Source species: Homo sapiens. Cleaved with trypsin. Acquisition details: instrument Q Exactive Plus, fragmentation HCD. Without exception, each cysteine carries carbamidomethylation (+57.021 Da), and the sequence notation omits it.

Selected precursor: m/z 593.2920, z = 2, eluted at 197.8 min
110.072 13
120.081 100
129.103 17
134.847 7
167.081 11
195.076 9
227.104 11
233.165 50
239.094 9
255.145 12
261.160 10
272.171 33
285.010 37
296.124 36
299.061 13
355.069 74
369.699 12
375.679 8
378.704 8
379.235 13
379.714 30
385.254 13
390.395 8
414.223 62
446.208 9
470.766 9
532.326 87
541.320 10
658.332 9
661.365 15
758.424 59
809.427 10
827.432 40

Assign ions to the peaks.
272.171,y2 +PR
385.254,y3 +I
532.326,y4 +F
661.365,y5 +E
758.424,y6 +P
379.714,y6(2+)
261.160,b2 +FL
255.145,y2-NH3
827.432,y7-H3PO4
414.223,y7-H3PO4(2+)
470.766,y8-H3PO4(2+)
233.165,a2
227.104,int PE
120.081,immonium F

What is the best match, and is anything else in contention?
FLS[+79.9663]PEFIPR
Confidence: near certain, 99%